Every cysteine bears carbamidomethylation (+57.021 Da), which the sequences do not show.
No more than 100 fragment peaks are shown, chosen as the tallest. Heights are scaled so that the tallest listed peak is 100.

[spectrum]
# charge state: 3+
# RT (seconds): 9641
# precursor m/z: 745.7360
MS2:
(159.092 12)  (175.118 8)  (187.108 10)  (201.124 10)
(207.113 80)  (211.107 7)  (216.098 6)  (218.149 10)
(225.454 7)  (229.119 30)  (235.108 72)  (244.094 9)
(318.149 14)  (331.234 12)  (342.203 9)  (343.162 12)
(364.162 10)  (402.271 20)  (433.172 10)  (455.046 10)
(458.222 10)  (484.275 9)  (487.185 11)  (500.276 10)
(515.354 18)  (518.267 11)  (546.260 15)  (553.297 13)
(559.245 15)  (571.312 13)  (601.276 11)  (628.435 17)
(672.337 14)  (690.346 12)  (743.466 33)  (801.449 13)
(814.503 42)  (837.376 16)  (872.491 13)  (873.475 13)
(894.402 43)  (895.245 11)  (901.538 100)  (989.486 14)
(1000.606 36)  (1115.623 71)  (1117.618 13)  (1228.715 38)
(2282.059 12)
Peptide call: SFVQDLM[Oxidation]GIIDVSADILALAK, probability 0.99
Mods: oxidation on M7
Elemental formula: C100H167N23O32S
Share of listed intensity explained: 74%
Source protein: Cytochrome b-c1 complex subunit Rieske, mitochondrial (MEDL_60167, A0A8S3V1V5)
Protein positions: 126-146
Protein's organism: Mytilus edulis
Peak annotations:
187.108	int. VS
201.124	y2-NH3
207.113	a2
216.098	int. QD-CO
218.149	y2
229.119	int. DL
235.108	b2
244.094	int. QD
318.149	int. LM[Oxidation]G
331.234	y3
342.203	int. IID
343.162	int. VQD
402.271	y4
433.172	int. DLM[Oxidation]G
515.354	y5
628.435	y6
672.337	b6-H2O
690.346	b6
743.466	y7
814.503	y8
837.376	b7
894.402	b8
901.538	y9
1000.606	y10
1115.623	y11
1228.715	y12

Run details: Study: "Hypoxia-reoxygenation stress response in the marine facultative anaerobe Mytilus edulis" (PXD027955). The sample was prepared from Mytilus edulis. Sample details: material: digestive gland mitochondria; extract: phosphoprotein enrichment; treatment: hypoxia-reoxygenation (10 min anoxia, 15 min reoxygenation). Protein cleavage by trypsin. Instrument = Q Exactive.